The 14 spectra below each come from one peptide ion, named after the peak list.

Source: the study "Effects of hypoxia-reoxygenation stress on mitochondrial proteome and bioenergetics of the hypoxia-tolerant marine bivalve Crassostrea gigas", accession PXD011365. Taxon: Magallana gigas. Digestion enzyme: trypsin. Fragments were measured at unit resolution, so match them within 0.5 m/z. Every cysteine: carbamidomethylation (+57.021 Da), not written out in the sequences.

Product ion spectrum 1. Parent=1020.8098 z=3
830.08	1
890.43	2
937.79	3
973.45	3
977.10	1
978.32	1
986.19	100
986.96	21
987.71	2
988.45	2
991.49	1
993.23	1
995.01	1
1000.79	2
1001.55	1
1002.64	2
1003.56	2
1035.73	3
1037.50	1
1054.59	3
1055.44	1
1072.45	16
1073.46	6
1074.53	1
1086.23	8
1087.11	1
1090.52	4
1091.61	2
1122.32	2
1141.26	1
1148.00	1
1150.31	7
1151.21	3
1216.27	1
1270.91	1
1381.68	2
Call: DWLESMGATVPPPNEPEEPKEPQPEEK
Chance of being right: 0.90
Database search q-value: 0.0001; Precursor neutral mass: 3059.408 Da
Peak annotations: y16^2+ = 937.79, y17^2+ = 986.19, y18^2+ = 1035.73, y19^2+ = 1086.23, y21^2+ = 1150.31, b8 = 890.43, b10 = 1090.52, b9-18 = 973.45, b10-18 = 1072.45, b10-18 M+1 = 1073.46, b10 M+1 = 1091.61

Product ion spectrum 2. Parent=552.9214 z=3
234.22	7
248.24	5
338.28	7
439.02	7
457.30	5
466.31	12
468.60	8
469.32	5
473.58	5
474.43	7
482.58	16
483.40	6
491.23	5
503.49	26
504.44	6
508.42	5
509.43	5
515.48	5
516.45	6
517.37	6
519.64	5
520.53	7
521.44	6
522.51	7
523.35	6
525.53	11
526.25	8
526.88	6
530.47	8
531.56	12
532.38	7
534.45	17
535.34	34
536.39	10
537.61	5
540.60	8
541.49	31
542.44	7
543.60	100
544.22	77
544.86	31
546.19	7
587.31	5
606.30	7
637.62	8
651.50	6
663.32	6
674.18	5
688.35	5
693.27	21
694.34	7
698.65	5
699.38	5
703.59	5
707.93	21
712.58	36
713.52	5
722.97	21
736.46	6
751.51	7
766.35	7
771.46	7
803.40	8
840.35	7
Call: NKLQEM[Oxidation]GFSENESK
Chance of being right: 0.99
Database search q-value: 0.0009; Precursor neutral mass: 1655.742 Da
Peak annotations: y2 = 234.22, y5 = 606.30, y6 = 693.27, y7 = 840.35, y12^2+ = 707.93, b8^2+ = 482.58, b9^2+ = 526.25, b12^2+ = 712.58, b4-18 = 466.31, y6 M+1 = 694.34

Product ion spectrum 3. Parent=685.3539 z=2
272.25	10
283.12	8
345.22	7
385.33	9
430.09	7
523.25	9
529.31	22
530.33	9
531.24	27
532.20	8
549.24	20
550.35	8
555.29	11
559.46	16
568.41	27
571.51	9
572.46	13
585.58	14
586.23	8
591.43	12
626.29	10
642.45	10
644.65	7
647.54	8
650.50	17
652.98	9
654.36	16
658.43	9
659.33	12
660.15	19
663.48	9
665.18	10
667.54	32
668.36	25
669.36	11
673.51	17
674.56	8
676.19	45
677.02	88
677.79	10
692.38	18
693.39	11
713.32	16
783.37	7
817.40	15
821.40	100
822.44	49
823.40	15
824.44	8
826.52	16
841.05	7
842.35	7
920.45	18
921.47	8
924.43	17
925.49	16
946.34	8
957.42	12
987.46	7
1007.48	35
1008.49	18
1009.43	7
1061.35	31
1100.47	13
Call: FSQSVEYPLTAK
Chance of being right: 0.99
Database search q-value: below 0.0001; Precursor neutral mass: 1368.693 Da
Peak annotations: y5 = 529.31, y6 = 692.38, y7 = 821.40, y8 = 920.45, y9 = 1007.48, y10^2+ = 568.41, b5 = 549.24, b3-18 = 345.22, b5-18 = 531.24, precursor-18^2+ = 676.19, y5 M+1 = 530.33, b5 M+1 = 550.35, y7 M+1 = 822.44, y8 M+1 = 921.47, y9 M+1 = 1008.49

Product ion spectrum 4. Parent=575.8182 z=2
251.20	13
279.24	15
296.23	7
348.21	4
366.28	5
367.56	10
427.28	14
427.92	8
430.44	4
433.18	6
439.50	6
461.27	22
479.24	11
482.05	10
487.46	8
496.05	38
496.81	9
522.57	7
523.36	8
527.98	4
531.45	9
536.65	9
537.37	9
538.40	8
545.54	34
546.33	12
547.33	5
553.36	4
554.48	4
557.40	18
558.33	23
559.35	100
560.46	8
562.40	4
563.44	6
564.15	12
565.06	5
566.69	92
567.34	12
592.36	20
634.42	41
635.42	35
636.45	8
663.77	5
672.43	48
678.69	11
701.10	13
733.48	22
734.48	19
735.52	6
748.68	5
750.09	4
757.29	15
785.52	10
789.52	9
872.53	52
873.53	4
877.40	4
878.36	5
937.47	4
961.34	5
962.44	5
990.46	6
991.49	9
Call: MFSILPTSVR
Chance of being right: 0.99
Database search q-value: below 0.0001; Precursor neutral mass: 1149.622 Da
Peak annotations: y5 = 559.35, y6 = 672.43, y7 = 785.52, y8 = 872.53, b2 = 279.24, b3 = 366.28, b4 = 479.24, b5 = 592.36, b8 = 877.40, b3-18 = 348.21, b4-18 = 461.27, a2 = 251.20, precursor-18^2+ = 566.69, y5 M+1 = 560.46, y8 M+1 = 873.53

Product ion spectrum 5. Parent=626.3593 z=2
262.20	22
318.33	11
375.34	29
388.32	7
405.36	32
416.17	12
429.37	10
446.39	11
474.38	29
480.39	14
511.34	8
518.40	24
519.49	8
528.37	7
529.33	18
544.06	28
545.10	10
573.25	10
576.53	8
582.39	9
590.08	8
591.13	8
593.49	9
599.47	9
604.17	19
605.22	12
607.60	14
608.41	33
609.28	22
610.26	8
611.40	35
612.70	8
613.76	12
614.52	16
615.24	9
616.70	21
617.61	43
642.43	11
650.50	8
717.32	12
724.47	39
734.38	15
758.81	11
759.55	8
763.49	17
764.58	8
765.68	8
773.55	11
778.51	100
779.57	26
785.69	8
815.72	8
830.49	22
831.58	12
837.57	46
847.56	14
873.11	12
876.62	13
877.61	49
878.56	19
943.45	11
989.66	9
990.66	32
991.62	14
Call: FNLVFLLSGGGK
Chance of being right: 0.99
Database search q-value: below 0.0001; Precursor neutral mass: 1250.704 Da
Peak annotations: y4 = 318.33, y5 = 405.36, y6 = 518.40, y8 = 778.51, y9 = 877.61, y10 = 990.66, b2 = 262.20, b3 = 375.34, b4 = 474.38, b7 = 847.56, y5-17 = 388.32, a4 = 446.39, a5 = 593.49, precursor-18^2+ = 617.61, y6 M+1 = 519.49, y8 M+1 = 779.57, y9 M+1 = 878.56

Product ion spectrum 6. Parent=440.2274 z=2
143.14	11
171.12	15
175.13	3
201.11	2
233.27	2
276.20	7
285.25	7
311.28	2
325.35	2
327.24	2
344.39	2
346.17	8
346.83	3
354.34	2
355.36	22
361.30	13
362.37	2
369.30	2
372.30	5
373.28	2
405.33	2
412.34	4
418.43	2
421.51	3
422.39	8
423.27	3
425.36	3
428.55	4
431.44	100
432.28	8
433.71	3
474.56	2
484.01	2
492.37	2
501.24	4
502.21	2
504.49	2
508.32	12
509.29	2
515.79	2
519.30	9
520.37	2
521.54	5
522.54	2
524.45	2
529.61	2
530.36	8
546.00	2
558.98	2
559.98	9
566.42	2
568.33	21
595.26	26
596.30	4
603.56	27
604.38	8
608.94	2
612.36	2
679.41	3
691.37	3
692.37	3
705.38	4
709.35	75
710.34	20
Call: GINSFWR
Chance of being right: 0.99
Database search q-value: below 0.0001; Precursor neutral mass: 878.440 Da
Peak annotations: y1 = 175.13, y2 = 361.30, y3 = 508.32, y4 = 595.26, y5 = 709.35, y5^2+ = 355.36, b2 = 171.12, b3 = 285.25, b4 = 372.30, b5 = 519.30, b6 = 705.38, y5-18 = 691.37, y5-17 = 692.37, b5-18 = 501.24, a2 = 143.14, precursor-18^2+ = 431.44, y2 M+1 = 362.37, y3 M+1 = 509.29, b5 M+1 = 520.37, y4 M+1 = 596.30, y5 M+1 = 710.34

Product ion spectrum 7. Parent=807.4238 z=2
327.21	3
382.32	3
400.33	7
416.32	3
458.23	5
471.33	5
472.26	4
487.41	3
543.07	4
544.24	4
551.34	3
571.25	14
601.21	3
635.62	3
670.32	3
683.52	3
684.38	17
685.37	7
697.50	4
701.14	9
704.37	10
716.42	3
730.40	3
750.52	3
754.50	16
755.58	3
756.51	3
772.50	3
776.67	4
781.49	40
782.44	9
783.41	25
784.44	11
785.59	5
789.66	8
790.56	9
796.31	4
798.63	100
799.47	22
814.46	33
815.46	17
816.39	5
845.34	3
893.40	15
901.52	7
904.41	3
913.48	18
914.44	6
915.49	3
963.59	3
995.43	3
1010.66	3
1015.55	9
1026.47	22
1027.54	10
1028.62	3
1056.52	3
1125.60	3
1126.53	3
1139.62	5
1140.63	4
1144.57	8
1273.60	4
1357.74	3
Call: QQSMILVPMDAPGVK
Chance of being right: 0.99
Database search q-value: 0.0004; Precursor neutral mass: 1612.833 Da
Peak annotations: y4 = 400.33, y5 = 471.33, y8 = 814.46, y9 = 913.48, y10 = 1026.47, y11 = 1139.62, y13 = 1357.74, b6 = 701.14, y4-18 = 382.32, y8-18 = 796.31, b3-17 = 327.21, b4-17 = 458.23, b5-17 = 571.25, b6-18 = 683.52, b6-17 = 684.38, b7-17 = 783.41, b9-18 = 1010.66, b10-18 = 1125.60, precursor-18^2+ = 798.63, b6-17 M+1 = 685.37, b7-17 M+1 = 784.44, y8 M+1 = 815.46, y9 M+1 = 914.44, y10 M+1 = 1027.54, y11 M+1 = 1140.63

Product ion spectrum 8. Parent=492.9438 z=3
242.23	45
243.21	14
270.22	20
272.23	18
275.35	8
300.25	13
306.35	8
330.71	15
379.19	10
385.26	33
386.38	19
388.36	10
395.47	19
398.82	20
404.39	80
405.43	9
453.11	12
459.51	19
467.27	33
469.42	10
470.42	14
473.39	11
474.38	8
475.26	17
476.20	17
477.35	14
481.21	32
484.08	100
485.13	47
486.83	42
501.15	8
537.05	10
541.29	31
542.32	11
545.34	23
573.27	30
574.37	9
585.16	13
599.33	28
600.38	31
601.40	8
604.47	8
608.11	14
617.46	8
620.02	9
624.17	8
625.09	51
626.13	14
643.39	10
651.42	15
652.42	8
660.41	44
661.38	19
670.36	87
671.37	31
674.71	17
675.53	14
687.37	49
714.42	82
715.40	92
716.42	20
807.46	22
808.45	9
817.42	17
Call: RDLVGEFSNAIKK
Chance of being right: 0.99
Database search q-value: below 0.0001; Precursor neutral mass: 1475.810 Da
Peak annotations: y3 = 388.36, y5 = 573.27, y6 = 660.41, y6^2+ = 330.71, y7 = 807.46, y7^2+ = 404.39, b3 = 385.26, b5 = 541.29, b6 = 670.36, b7 = 817.42, b10^2+ = 545.34, b4-17 = 467.27, precursor-18^3+ = 486.83, b5 M+1 = 542.32, y5 M+1 = 574.37, y6 M+1 = 661.38, b6 M+1 = 671.37, y7 M+1 = 808.45

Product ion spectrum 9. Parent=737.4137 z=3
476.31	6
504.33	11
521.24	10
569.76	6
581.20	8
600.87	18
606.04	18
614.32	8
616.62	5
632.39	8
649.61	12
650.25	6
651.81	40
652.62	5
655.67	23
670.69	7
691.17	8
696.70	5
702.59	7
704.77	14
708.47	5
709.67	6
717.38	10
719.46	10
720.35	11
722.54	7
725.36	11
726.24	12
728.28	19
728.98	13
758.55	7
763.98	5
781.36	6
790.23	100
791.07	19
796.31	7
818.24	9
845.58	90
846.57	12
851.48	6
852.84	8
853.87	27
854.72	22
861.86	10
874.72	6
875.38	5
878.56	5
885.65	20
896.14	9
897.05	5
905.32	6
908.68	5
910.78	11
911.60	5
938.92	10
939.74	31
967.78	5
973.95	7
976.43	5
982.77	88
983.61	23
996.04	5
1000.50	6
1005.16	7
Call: VFSGIQPTGIPHLGNYLGVIK
Chance of being right: 0.99
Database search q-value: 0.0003; Precursor neutral mass: 2209.219 Da
Peak annotations: y11^2+ = 606.04, y13^2+ = 691.17, y15^2+ = 790.23, y16^2+ = 853.87, y17^2+ = 910.78, y18^2+ = 938.92, y19^2+ = 982.77, y19^3+ = 655.67, b5 = 504.33, b6 = 632.39, b10 = 1000.50, y8-18 = 845.58, b6-18 = 614.32, y8-18 M+1 = 846.57

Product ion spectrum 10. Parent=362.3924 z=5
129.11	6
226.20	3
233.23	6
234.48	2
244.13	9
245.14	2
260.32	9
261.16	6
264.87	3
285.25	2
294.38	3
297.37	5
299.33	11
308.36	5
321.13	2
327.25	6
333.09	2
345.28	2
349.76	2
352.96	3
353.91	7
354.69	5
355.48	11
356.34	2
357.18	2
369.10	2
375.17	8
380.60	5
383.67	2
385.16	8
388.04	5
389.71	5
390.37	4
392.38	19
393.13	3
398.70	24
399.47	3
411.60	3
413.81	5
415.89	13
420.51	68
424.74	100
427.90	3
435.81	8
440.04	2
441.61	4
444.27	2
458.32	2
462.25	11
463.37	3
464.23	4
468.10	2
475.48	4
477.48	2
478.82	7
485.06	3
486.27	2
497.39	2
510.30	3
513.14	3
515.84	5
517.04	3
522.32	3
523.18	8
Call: IKDEEASKELHFHPK
Chance of being right: 0.95
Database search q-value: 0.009; Precursor neutral mass: 1806.926 Da
Peak annotations: y2 = 244.13, y9^3+ = 375.17, y10^3+ = 398.70, y13^3+ = 523.18

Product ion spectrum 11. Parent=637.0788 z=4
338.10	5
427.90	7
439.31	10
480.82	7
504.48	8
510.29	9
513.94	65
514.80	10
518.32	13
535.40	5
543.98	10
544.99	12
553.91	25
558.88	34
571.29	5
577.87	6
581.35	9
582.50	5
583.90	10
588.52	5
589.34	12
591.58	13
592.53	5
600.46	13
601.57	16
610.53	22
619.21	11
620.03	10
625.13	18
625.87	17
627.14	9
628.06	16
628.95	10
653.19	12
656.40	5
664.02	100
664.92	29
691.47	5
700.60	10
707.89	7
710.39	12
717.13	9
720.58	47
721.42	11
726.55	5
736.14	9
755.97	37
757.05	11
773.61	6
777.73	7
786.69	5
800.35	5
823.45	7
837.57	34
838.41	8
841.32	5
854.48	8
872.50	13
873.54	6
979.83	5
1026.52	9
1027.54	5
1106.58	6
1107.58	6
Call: FQTIVPSVYAIGDCIQGPMLAHK
Chance of being right: 0.90
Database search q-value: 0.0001; Precursor neutral mass: 2544.286 Da
Peak annotations: y10^2+ = 577.87, y12^2+ = 664.02, y13^2+ = 720.58, y14^2+ = 755.97, y15^2+ = 837.57, y15^3+ = 558.88, y18^3+ = 653.19, b5 = 589.34, b7 = 773.61, b8 = 872.50, b10 = 1106.58, b11^2+ = 610.53, y3-17 = 338.10, y5-18 = 581.35, b5-18 = 571.29, b8-18 = 854.48, b11-18^2+ = 601.57, b8 M+1 = 873.54

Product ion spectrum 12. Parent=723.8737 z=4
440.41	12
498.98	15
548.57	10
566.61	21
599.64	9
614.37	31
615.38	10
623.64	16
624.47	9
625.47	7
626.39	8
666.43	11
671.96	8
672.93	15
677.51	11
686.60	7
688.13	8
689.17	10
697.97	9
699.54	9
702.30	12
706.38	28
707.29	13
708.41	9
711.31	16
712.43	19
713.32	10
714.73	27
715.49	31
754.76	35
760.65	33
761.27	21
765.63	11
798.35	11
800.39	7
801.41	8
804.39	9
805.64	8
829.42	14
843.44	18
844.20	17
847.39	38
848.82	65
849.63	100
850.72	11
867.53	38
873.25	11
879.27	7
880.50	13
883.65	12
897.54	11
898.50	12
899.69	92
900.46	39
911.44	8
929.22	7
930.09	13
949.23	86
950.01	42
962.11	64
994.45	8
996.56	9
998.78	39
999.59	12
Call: FQAPAVPSVVVTPGAEYTDIELTGM[Oxidation]RK
Chance of being right: 0.90
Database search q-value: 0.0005; Precursor neutral mass: 2891.466 Da
Peak annotations: y14^2+ = 800.39, y15^2+ = 848.82, y16^2+ = 899.69, y17^2+ = 949.23, y18^2+ = 998.78, y21^3+ = 760.65, b6 = 614.37, b8 = 798.35, b9 = 897.54, b10 = 996.56, b9-17 = 880.50, b7 or b15^2+ = 711.31, b6 M+1 = 615.38

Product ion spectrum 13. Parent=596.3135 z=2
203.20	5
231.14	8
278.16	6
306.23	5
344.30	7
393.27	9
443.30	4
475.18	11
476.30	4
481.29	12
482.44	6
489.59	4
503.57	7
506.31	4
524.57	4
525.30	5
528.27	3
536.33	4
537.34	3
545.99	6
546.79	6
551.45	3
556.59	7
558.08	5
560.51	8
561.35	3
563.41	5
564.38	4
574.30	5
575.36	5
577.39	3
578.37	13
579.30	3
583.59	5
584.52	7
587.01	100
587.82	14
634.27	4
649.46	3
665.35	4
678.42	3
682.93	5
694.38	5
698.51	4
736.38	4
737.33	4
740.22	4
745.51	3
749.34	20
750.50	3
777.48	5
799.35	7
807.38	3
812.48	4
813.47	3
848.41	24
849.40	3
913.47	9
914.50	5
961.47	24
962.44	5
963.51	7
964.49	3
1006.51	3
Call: VMIVDQLSMR
Chance of being right: 0.99
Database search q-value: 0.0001; Precursor neutral mass: 1190.612 Da
Peak annotations: y2 = 306.23, y3 = 393.27, y4 = 506.31, y5 = 634.27, y6 = 749.34, y7 = 848.41, y8 = 961.47, y8^2+ = 481.29, b2 = 231.14, b3 = 344.30, b4 = 443.30, b7 = 799.35, a2 = 203.20, precursor-18^2+ = 587.01, y6 M+1 = 750.50, y7 M+1 = 849.40, y8 M+1 = 962.44

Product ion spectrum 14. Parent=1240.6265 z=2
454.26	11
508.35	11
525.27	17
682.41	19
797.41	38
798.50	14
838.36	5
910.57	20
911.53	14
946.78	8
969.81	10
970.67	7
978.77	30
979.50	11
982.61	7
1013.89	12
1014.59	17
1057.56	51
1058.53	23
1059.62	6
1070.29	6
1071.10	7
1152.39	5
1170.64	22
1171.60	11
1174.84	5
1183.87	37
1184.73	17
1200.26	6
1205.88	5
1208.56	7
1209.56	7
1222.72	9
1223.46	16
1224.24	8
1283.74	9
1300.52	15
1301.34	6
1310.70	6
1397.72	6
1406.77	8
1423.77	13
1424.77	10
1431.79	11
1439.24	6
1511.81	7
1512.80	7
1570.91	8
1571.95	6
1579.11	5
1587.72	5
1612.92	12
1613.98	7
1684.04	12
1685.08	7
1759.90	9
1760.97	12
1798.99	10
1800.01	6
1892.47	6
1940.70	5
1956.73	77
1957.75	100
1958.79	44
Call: NPEIAPVM[Oxidation]TNNLLFIDTSAFTR
Chance of being right: 0.99
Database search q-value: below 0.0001; Precursor neutral mass: 2479.238 Da
Peak annotations: y6 = 682.41, y7 = 797.41, y8 = 910.57, y9 = 1057.56, y10 = 1170.64, y11 = 1283.74, y12 = 1397.72, y13 = 1511.81, y14 = 1612.92, y15 = 1759.90, y17^2+ = 978.77, y21^2+ = 1183.87, b4 = 454.26, b5 = 525.27, b12 = 1310.70, b13 = 1423.77, b14 = 1570.91, b15 = 1684.04, b16 = 1798.99, y21-18^2+ = 1174.84, b5-17 = 508.35, b13-17 = 1406.77, y7 M+1 = 798.50, y8 M+1 = 911.53, y9 M+1 = 1058.53, y10 M+1 = 1171.60, b13 M+1 = 1424.77, y13 M+1 = 1512.80, b14 M+1 = 1571.95, y14 M+1 = 1613.98, b15 M+1 = 1685.08, y15 M+1 = 1760.97, b16 M+1 = 1800.01